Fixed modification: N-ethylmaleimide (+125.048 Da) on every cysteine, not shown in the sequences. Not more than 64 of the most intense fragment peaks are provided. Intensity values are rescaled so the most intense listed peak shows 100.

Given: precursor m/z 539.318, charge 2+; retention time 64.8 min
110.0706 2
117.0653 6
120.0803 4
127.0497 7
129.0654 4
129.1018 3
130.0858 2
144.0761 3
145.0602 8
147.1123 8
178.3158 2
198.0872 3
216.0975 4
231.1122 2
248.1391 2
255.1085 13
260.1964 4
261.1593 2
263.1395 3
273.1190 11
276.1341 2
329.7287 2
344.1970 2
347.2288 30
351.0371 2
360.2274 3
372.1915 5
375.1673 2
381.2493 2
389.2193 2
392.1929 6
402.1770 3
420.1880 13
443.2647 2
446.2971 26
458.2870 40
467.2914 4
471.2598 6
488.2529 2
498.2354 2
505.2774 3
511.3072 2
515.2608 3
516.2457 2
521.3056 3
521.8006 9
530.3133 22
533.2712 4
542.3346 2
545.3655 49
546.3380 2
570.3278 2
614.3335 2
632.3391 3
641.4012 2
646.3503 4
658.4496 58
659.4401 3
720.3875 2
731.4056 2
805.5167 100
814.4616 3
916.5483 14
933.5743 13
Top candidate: GSQFIVVSLK (prob. 99%)
PTMs: none
Theoretical neutral mass: 1076.6230 Da
Share of listed intensity explained: 87%
Observed mass: 1076.621 Da
Order not shown by the fragments: G1-S2
Fragment ions:
110.0706 2 unknown
117.0653 6 a(2)
120.0803 4 immonium F
127.0497 7 b(2)-H2O
129.0654 4 unknown
129.1018 3 y(1)-H2O
130.0858 2 y(1)-NH3
144.0761 3 unknown
145.0602 8 b(2)
147.1123 8 y(1)
178.3158 2 unknown
198.0872 3 internal-SQ-H2O
216.0975 4 internal-SQ
231.1122 2 unknown
248.1391 2 internal-QF-CO
255.1085 13 b(3)-H2O
260.1964 4 y(2)
261.1593 2 internal-FI
263.1395 3 unknown
273.1190 11 b(3)
276.1341 2 internal-QF
329.7287 2 y(6)(2+)
344.1970 2 unknown
347.2288 30 y(3)
351.0371 2 unknown
360.2274 3 internal-FIV
372.1915 5 unknown
375.1673 2 unknown
381.2493 2 unknown
389.2193 2 internal-QFI
392.1929 6 a(4)
402.1770 3 b(4)-H2O
420.1880 13 b(4)
443.2647 2 unknown
446.2971 26 y(4)
458.2870 40 y(8)-H2O(2+)
467.2914 4 y(8)(2+)
471.2598 6 unknown
488.2529 2 unknown
498.2354 2 unknown
505.2774 3 a(5)
511.3072 2 unknown
515.2608 3 b(5)-H2O
516.2457 2 b(5)-NH3
521.3056 3 unknown
521.8006 9 unknown
530.3133 22 precursor-H2O(2+)
533.2712 4 b(5)
542.3346 2 unknown
545.3655 49 y(5)
546.3380 2 unknown
570.3278 2 unknown
614.3335 2 b(6)-H2O
632.3391 3 b(6)
641.4012 2 unknown
646.3503 4 unknown
658.4496 58 y(6)
659.4401 3 unknown
720.3875 2 unknown
731.4056 2 b(7)
805.5167 100 y(7)
814.4616 3 unknown
916.5483 14 y(8)-NH3
933.5743 13 y(8)

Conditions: The study covers Yarrowia lipolytica and Rhodotorula toruloides. The digest was prepared with trypsin. The fragmentation method was HCD.